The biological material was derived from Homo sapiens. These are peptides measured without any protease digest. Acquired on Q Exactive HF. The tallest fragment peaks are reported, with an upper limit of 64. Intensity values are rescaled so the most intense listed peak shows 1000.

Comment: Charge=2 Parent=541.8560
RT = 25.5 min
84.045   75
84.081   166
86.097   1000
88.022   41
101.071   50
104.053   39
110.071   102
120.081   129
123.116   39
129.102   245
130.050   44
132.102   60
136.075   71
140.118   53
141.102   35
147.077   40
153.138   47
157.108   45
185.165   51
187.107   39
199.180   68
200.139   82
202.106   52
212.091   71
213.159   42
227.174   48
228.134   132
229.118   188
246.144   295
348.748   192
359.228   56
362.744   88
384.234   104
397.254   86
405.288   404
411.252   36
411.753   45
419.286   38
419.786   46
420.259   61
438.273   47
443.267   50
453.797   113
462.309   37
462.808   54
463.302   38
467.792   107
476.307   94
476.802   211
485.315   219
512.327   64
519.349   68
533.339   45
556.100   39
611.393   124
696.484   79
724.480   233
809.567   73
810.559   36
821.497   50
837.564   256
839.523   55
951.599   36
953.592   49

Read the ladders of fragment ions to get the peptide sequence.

The precursor has m/z 541.8560 and charge 2+, which gives a neutral mass of 1081.697 Da.

From the C-terminus, the y series, with water plus one proton (19.018) as its origin:
y1 132.102: +113.084 = L/I
y2 246.144: +114.042 = N
y3 359.228: +113.084 = L/I
End of the y ladder to MH+: 723.48 = a gap, left open

b series read N-terminus first; origin at a proton (1.007):
b(n) 384.234: +383.227 = a gap, left open
b(n) 512.327: +128.093 = K
b(n) 611.393: +99.066 = V
b(n) 724.480: +113.087 = L/I
b(n) 837.564: +113.084 = L/I
b(n) 951.599: +114.035 = N
From the last b ion to the whole peptide (MH+, less water): 113.10 = L/I

Together the steps give [gap 383.227]KVLLNL, with each open stretch written as its mass. L = Leu or Ile.

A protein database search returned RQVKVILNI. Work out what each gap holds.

RQV accounts for the 383.227 gap (calc. 383.228).
The whole peptide comes to 1081.697 Da, against 1081.697 measured.

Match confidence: high, 98%
Peak assignments:
m/z 132.102: y1
m/z 246.144: y2
m/z 359.228: y3
m/z 384.234: b3
m/z 512.327: b4
m/z 611.393: b5
m/z 724.480: b6
m/z 362.744: b6^2
m/z 837.564: b7
m/z 419.286: b7^2
m/z 951.599: b8
m/z 476.307: b8^2
m/z 228.134: y2-18
m/z 229.118: y2-17
m/z 467.792: b8-17^2
m/z 696.484: a6
m/z 809.567: a7
m/z 533.339: p-17^2
m/z 185.165: int(VI-28)
m/z 199.180: int(IL-28)
m/z 213.159: int(VI)
m/z 227.174: int(IL)
m/z 84.045: imm(Q-17)
m/z 84.081: imm(K-17)
m/z 86.097: imm(L/I)
m/z 101.071: imm(Q)